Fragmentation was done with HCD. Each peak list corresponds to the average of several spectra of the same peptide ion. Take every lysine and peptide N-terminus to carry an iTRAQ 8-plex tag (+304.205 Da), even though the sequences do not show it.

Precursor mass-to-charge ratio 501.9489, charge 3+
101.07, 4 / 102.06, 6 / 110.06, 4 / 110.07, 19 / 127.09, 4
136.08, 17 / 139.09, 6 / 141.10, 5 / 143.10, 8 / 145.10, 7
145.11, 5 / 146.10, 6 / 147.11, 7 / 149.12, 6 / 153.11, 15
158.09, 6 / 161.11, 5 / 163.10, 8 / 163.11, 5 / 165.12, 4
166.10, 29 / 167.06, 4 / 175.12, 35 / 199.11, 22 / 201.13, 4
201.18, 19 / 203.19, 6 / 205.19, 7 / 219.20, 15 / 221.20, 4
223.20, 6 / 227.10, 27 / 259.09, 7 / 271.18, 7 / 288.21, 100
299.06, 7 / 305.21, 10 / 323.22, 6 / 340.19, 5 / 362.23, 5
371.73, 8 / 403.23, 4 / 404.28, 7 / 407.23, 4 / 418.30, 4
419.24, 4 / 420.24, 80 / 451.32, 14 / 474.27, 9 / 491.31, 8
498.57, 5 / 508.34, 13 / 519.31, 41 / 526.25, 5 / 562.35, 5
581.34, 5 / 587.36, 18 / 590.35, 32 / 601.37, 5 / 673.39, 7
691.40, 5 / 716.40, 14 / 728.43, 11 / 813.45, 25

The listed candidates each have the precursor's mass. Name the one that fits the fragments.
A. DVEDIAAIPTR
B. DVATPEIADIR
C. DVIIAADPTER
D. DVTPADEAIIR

Answer: B, DVATPEIADIR. Ion matches (b and y): 3 for A, 12 for B, 3 for C and 6 for D.

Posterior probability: 99%
Peak assignments: y1+ 175.12, y2+ 288.21, y3+ 403.23, y4+ 474.27, y5+ 587.36, y6+ 716.40, y7+ 813.45, y7++ 407.23, b1+ 420.24, b2+ 519.31, b3+ 590.35, b4+ 691.40, y1-NH3+ 158.09, y2-NH3+ 271.18, b4-H2O+ 673.39, a2+ 491.31, a3+ 562.35, internal TP 199.11, internal PE 227.10, internal PEI 340.19, internal PEIAD 526.25, imm. E 102.06, tag ion 305.21